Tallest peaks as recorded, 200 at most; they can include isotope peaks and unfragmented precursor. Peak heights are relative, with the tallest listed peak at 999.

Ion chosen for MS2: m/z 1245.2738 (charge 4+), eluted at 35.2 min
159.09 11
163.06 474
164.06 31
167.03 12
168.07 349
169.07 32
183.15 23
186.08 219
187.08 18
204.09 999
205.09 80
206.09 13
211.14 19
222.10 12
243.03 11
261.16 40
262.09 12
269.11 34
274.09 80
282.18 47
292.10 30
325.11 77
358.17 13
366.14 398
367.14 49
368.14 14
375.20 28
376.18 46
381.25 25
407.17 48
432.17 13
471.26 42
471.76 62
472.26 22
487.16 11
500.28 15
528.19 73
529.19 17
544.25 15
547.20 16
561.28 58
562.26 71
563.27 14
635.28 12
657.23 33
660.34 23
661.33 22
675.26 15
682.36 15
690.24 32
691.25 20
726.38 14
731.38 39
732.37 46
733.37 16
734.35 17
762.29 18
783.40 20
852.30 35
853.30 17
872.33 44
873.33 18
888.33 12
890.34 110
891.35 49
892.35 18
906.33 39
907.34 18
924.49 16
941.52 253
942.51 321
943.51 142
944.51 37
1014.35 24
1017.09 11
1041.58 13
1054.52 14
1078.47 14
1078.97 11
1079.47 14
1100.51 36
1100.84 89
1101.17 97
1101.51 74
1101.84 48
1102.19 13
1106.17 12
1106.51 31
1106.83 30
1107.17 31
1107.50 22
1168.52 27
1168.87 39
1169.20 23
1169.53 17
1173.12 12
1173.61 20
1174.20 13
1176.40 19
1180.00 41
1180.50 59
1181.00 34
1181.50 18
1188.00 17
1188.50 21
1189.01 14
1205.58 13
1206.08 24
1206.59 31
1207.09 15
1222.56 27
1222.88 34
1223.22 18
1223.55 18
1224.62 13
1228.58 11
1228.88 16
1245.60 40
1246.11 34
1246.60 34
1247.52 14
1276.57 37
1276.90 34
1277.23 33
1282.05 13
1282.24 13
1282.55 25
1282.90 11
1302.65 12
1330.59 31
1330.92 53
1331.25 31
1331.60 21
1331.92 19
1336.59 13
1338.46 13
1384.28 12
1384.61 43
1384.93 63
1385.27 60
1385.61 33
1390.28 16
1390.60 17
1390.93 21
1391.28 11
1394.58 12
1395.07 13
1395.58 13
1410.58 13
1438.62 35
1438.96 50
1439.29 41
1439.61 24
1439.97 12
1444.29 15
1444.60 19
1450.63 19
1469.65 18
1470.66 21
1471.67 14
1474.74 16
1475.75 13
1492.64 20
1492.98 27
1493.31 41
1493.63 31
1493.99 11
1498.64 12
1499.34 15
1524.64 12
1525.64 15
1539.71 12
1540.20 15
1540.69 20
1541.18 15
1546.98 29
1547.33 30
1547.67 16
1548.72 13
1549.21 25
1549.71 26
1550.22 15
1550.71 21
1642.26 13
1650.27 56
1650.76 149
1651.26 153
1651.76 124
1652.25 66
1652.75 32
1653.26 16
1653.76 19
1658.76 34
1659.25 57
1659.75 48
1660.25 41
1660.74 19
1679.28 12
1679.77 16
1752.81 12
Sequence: MHYDQSQPPYYNVTAM[Oxidation]NVPIAVWNGGK plus an N-glycan near 1882 Da; its composition is open [0.90]
Neutral mass: 4977.066 Da
Marked peaks:
168.07 HexNAc-2H2O
169.07 HexNAc-2H2O iso1
183.15 internal PI-CO
186.08 HexNAc-H2O
187.08 HexNAc-H2O iso1
204.09 HexNAc
205.09 HexNAc iso1
206.09 HexNAc iso2
211.14 internal PI
261.16 y3+
262.09 internal M[Oxidation]N
269.11 b2+
274.09 NeuAc-H2O
282.18 internal PIA
292.10 NeuAc
358.17 y4-NH3+
366.14 HexHexNAc
367.14 HexHexNAc iso1
368.14 HexHexNAc iso2
375.20 y4+
381.25 internal VPIA
432.17 b3+
471.26 y9++
528.19 Hex2HexNAc
529.19 Hex2HexNAc iso1
544.25 y5-NH3+
547.20 b4+
561.28 y5+
635.28 internal PPYYN
657.23 HexHexNAcNeuAc
660.34 y6+
675.26 b5+
731.38 y7+
734.35 internal PPYYNV
762.29 b6+
872.33 b7-H2O+
873.33 b7-H2O+ iso1
890.34 b7+
891.35 b7+ iso1
892.35 b7+ iso2
924.49 y9-NH3+
941.52 y9+
1078.47 b18++
1078.97 b18++ iso1
1079.47 b18++ iso2
1100.51 Y1+++
1100.84 Y1+++ iso1
1101.17 Y1+++ iso2
1101.51 Y1+++ iso3
1247.52 b10+
1410.58 b11+
1548.72 Y0++
1549.21 Y0++ iso1
1549.71 Y0++ iso2
1550.22 Y0++ iso3
1650.27 Y1++

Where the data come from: Digest: trypsin. Frag. method: HCD.